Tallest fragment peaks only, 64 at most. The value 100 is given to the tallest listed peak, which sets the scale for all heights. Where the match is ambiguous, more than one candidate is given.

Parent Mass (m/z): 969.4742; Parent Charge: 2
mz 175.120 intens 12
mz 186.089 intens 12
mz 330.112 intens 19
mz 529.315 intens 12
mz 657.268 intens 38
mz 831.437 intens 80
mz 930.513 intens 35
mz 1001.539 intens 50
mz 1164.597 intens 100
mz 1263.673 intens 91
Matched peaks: [(175.120, "y1"), (330.112, "b3-H2O"), (529.315, "y5"), (657.268, "b7-H2O"), (831.437, "y9"), (930.513, "y10"), (1001.539, "y11"), (1164.597, "y12"), (1263.673, "y13")]
Rank 1: EAM(+15.99)GGNVVYAVSGSAPLGSR
Chance of being right: 90%
Modifications: oxidation on M3 | Mass error: +1.3 ppm | Intensity explained: 97% | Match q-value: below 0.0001 | Neutral mass: 1936.934 Da

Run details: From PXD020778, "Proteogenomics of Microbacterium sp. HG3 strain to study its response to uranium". Sampled organism(s): Microbacterium sp. Sample conditions: strain: HG3. Digestion enzyme: trypsin. Note that the instrument was Q Exactive HF.